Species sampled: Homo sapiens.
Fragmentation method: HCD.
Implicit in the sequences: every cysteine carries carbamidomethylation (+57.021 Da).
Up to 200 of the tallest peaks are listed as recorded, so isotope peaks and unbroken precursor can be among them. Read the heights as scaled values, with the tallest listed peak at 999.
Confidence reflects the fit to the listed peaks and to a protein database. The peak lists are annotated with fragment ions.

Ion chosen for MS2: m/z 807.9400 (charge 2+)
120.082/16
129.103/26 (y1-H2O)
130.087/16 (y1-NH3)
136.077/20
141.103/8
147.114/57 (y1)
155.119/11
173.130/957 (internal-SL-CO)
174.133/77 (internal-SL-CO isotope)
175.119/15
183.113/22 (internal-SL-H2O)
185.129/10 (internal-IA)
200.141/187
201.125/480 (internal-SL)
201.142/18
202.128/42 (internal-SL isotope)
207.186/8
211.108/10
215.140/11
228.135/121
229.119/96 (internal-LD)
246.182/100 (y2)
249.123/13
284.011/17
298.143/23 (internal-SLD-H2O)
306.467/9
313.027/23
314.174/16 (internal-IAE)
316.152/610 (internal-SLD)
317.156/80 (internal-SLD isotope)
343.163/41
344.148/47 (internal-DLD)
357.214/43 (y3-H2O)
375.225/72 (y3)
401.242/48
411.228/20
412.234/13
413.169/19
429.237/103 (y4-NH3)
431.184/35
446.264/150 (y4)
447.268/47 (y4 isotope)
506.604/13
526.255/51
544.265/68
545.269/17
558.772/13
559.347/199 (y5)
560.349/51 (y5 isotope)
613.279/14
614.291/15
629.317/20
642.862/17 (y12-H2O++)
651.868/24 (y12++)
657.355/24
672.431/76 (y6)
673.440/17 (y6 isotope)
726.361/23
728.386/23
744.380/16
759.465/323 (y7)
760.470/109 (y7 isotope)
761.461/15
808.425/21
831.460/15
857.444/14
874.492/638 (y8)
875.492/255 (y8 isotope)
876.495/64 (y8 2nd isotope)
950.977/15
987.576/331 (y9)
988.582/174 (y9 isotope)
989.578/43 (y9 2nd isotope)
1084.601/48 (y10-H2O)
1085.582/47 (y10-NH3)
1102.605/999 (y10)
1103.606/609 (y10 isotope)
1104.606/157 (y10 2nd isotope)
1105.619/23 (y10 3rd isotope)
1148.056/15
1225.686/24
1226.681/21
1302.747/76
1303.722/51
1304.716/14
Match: [Acetyl]-NRSLDLDSIIAEVK
Certainty: very likely
Modified residues: acetylation on the N-terminus
Mass error: +1.9 ppm
Intensity explained: 85%
Bonds covered: 11 of 13
Protein match: Keratin, type II cytoskeletal 1 (KRT1, P04264)
Residues: 342-355
Species: Homo sapiens